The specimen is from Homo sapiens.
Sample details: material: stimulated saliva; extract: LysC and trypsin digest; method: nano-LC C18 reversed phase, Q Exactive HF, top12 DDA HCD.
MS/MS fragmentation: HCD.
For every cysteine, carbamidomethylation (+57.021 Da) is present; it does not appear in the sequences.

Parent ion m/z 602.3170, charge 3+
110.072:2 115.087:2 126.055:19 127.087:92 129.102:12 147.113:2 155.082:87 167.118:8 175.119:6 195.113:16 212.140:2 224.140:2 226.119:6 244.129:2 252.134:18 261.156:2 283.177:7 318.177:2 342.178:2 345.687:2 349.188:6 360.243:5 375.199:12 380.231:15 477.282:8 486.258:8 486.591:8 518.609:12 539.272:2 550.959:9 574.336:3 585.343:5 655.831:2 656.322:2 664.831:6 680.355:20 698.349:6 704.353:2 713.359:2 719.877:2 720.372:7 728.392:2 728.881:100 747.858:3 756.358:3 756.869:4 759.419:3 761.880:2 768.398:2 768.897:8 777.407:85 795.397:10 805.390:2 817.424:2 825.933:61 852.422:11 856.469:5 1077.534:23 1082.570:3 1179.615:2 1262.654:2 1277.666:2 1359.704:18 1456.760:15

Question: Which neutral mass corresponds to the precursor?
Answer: Take the m/z, subtract 1.00728, multiply what remains by 3, and you get 1803.929 Da.

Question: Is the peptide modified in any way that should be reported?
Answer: Yes, deamidation on Q15.

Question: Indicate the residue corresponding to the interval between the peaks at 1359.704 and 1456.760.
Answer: The distance between the peaks is 97.056, which fits the residue mass of proline (P), 97.053.

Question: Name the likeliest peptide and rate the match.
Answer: GPPPPPGKPQGPPPQ[+0.9840]GGNK
Match probability: 0.99

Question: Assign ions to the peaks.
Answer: y15²⁺ 728.881, a2 127.087, b2 155.082, y16²⁺ 777.407, y17²⁺ 825.933, y11 1077.534, y14²⁺ 680.355, b3 252.134, y14 1359.704, PP internal 195.113, y15 1456.760, PPGK internal 380.231, y1-H2O 129.102, y16³⁺ 518.609, y4 375.199, y9 852.422, y8 795.397, y17³⁺ 550.959, y16-NH3²⁺ 768.897, PPPGK internal 477.282, PP-CO internal 167.118, PGK internal 283.177, y15-NH3²⁺ 720.372, y7 698.349, PQ internal 226.119, b4 349.188, PPPPGK internal 574.336, a3 224.140, y1 147.113, y3 318.177, y2-NH3 244.129, y17-NH3²⁺ 817.424, y2 261.156, y11²⁺ 539.272, y13 1262.654